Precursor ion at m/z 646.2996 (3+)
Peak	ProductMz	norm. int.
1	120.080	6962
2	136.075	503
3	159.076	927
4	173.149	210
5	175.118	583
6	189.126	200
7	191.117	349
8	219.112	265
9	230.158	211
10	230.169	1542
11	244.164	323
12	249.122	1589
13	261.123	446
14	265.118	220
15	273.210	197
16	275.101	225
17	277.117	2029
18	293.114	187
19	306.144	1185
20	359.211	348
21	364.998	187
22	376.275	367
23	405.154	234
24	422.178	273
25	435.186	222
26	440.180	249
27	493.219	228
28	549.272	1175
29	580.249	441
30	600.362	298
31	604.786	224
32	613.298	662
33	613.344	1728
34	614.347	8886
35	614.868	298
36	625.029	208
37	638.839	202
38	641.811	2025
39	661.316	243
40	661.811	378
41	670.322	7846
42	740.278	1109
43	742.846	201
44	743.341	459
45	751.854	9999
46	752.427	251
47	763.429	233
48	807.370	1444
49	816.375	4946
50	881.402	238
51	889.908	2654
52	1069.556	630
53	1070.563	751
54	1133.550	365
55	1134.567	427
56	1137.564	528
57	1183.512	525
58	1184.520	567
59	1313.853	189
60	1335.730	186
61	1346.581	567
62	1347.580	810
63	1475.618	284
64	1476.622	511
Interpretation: SAFEYGGQK[TMT6plex]C[Carbamidomethyl]SAC[Carbamidomethyl]SR (prob. 99%)
Monoisotopic mass: 1935.8770 Da
Mass error: -0.0 ppm
Intensity explained: 72%
Bonds covered: 12 of 14
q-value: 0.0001
Measured neutral mass: 1935.877 Da
Stretches of unproven order: S1-A2, C13-S14
Identified fragments:
y11++ 751.854
y10++ 670.322
imm F 120.080
y12++ 816.375
y13++ 889.908
internal FE 277.117
y9++ 641.811
internal FE-CO 249.122
whole tag 230.169
y12-H2O++ 807.370
b3 306.144
y7++ 549.272
y6 740.278
b2 159.076
y8++ 613.298
y1 175.118
imm Y 136.075
y11-NH3++ 743.341
y5 580.249
y10-NH3++ 661.811
internal AF-CO 191.117
internal GGQK[TMT6plex] 600.362
y3 422.178
internal AF 219.112
internal FEY 440.180
y10-H2O++ 661.316
y13-NH3++ 881.402
y3-NH3 405.154
y4 493.219
internal EY-H2O 275.101
y8-NH3++ 604.786
b4 435.186
internal EY-CO 265.118
y11-H2O++ 742.846
internal EY 293.114

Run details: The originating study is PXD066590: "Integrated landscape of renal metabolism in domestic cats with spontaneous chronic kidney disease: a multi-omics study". The sample was obtained from Felis catus. Recorded for this sample: material: kidney cortex. The proteins were cleaved with trypsin. MS/MS acquired on Orbitrap Fusion Lumos.